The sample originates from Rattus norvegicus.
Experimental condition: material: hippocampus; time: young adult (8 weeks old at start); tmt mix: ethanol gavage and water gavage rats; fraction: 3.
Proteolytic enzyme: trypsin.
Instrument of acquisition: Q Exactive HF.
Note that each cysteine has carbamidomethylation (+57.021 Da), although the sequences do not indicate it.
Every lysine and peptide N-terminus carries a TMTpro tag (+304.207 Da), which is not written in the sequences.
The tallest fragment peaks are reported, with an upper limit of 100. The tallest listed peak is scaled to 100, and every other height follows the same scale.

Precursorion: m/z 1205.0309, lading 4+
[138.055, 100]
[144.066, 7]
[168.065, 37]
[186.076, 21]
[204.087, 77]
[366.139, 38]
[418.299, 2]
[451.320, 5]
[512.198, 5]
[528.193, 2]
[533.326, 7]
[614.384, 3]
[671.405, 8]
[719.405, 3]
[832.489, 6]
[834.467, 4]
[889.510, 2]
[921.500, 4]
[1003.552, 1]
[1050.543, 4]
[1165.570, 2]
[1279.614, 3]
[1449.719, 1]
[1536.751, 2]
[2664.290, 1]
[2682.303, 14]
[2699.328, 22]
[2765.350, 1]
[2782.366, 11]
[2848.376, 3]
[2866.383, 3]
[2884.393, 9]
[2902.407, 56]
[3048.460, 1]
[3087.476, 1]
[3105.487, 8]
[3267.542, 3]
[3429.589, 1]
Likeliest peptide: LDWLGNCSGLNDESYGYK plus an N-glycan near 2118 Da; its composition is open - 0.90
Fragment matches:
* 451.320 = y1 +K
* 614.384 = y2 +Y
* 671.405 = y3 +G
* 834.467 = y4 +Y
* 921.500 = y5 +S
* 1050.543 = y6 +E
* 1165.570 = y7 +D
* 1279.614 = y8 +N
* 1449.719 = y10 +GL
* 1536.751 = y11 +S
* 418.299 = b1 +L
* 533.326 = b2 +D
* 719.405 = b3 +W
* 832.489 = b4 +L
* 889.510 = b5 +G
* 1003.552 = b6 +N
* 138.055 = HexNAc fragment
* 144.066 = HexNAc fragment
* 168.065 = HexNAc-2H2O
* 186.076 = HexNAc-H2O
* 204.087 = HexNAc
* 366.139 = HexHexNAc
* 512.198 = HexHexNAcFuc
* 528.193 = Hex2HexNAc
* 2699.328 = Y0
* 2902.407 = Y1
* 3048.460 = Y1+Fuc
* 3105.487 = Y2
* 3267.542 = Y3
* 3429.589 = Y4